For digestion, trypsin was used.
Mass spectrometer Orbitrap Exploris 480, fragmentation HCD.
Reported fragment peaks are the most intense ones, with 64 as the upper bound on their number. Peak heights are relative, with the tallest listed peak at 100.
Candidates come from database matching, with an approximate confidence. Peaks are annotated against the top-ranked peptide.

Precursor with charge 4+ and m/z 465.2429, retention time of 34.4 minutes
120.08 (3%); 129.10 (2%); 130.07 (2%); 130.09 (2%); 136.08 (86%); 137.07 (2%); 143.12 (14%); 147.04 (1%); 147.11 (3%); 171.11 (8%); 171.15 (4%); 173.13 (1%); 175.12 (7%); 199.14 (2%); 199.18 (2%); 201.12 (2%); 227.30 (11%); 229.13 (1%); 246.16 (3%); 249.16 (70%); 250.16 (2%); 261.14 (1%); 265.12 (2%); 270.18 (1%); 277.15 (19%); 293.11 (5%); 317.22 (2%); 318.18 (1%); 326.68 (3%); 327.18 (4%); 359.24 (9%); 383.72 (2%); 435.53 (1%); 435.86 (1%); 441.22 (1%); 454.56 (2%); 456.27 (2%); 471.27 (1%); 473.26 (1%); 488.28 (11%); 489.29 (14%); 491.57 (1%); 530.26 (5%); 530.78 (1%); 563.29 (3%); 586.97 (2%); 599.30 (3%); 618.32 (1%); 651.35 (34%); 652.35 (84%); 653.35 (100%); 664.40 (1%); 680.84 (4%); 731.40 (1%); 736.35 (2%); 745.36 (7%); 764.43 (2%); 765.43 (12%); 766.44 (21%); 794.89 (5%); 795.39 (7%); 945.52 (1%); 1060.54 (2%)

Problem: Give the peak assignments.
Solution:
m/z 147.11: y(1) +K
m/z 317.22: y(3) +GL
m/z 664.40: y(6) +AYI
m/z 945.52: y(9) +GSH
m/z 473.26: y(9) 2+
m/z 1060.54: y(10) +D
m/z 530.78: y(10) 2+
m/z 599.30: y(11) 2+ +H
m/z 680.84: y(12) 2+ +Y
m/z 745.36: y(13) 2+ +E
m/z 794.89: y(14) 2+ +V
m/z 530.26: y(14) 3+
m/z 563.29: y(15) 3+ +V
m/z 586.97: y(16) 3+ +A
m/z 171.11: b(2) +VA
m/z 270.18: b(3) +V
m/z 129.10: y(1)-H2O
m/z 130.09: y(1)-NH3
m/z 736.35: y(13)-H2O 2+
m/z 143.12: a(2)
m/z 136.08: Y immonium
m/z 795.39: y(14) 2+ iso1

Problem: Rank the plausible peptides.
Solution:
1. VAVVEYHDGSHAYIGLK	very strong

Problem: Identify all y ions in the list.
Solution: y1, y3, y6, y9, y10, y11, y12, y13, y14, y15 and y16.

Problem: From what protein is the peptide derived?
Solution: von Willebrand factor (VWF, P04275), residues 1316 to 1332.

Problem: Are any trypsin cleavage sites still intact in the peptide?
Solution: None were missed.